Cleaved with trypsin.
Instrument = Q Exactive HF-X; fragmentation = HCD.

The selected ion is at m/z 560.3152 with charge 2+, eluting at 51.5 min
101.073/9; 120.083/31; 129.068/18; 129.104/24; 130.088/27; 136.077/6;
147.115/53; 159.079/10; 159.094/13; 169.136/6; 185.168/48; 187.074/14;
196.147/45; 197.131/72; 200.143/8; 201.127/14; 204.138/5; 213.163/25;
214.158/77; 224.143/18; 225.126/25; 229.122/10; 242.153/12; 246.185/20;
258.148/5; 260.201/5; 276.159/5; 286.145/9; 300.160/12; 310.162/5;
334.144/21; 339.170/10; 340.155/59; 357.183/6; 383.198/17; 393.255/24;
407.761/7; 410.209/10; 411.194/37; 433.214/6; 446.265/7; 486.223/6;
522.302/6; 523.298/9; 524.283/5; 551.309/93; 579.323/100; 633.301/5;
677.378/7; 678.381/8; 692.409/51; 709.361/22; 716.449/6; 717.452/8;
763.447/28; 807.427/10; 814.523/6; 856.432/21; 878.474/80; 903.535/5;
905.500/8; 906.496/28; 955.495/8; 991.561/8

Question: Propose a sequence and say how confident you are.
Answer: QIDALGEFVK (confidence 99%)

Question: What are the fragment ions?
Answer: a1 101.07, F immonium 120.08, y1-H2O 129.10, y1-NH3 130.09, y1 147.12, int(DA-CO) 159.08, int(DA) 187.07, int(ID-CO) 201.13, a2 214.16, b2-H2O 224.14, b2-NH3 225.13, int(ID) 229.12, b2 242.15, y2 246.19, int(IDA) 300.16, int(GEF) 334.14, b3-H2O 339.17, b3-NH3 340.16, b3 357.18, y3 393.26, b4-H2O 410.21, b4-NH3 411.19, int(GEFV) 433.21, y4 522.30, b5-H2O 523.30, b5-NH3 524.28, parent-H2O++ 551.31, y5 579.32, y6 692.41, b7-H2O 709.36, y7 763.45, b8-H2O 856.43, y8 878.47, b9-H2O 955.50, y9 991.56

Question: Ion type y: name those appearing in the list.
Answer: y1, y2, y3, y4, y5, y6, y7, y8 and y9.

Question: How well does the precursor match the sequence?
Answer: The theoretical value, m/z 560.3059, yields a relative error of +16.7 ppm.

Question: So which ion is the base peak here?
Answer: m/z 579.323 = y5; the last 5 residues (GEFVK), charge 1+.